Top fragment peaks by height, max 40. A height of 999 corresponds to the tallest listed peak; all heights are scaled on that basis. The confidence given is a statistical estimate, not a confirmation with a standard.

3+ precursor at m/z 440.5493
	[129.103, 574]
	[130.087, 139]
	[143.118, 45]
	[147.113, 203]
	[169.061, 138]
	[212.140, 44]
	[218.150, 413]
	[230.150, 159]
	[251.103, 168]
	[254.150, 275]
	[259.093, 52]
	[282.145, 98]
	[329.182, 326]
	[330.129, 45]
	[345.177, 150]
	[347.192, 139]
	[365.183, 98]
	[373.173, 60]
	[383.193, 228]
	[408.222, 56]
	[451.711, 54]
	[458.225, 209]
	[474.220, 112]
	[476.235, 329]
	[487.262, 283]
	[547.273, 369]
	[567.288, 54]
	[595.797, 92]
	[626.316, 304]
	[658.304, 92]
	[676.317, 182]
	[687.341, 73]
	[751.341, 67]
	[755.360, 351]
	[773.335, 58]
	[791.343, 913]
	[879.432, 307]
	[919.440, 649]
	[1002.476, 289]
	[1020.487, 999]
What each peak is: y1-H2O (129.10) | y1-NH3 (130.09) | y1 (147.11) | b2-H2O (169.06) | internal TK-H2O (212.14) | y2 (218.15) | internal TK (230.15) | internal EE (259.09) | b3-H2O (282.15) | y3-H2O (329.18) | internal EAE (330.13) | internal TKD (345.18) | y3 (347.19) | internal KDE (373.17) | b4-H2O (383.19) | y8-NH3++ (451.71) | y4-H2O (458.23) | internal TKDE (474.22) | y4 (476.24) | y5 (547.27) | y10++ (567.29) | y11++ (595.80) | b6-H2O (626.32) | y6-H2O (658.30) | y6 (676.32) | b7-H2O (755.36) | y7-H2O (773.34) | y7 (791.34) | y8 (919.44) | y9-H2O (1002.48) | y9 (1020.49)
Proposed sequence: EGITKDEAEEAK 0.99
Mods: none; Molecular formula: C54H90N14O24; Calculated mass: 1318.6252 Da; Precursor mass error: +0.6 ppm; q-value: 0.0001; Stretches of unproven order: none

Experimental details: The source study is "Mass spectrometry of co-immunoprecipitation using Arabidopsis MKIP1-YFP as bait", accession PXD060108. Source species: Arabidopsis thaliana. Conditions of this sample: strain: Col-0; extract: anti-YFP co-immunoprecipitate. Digestion enzyme: trypsin. Recorded on Q Exactive. Charge deconvolution was applied to those fragments whose charge was readable.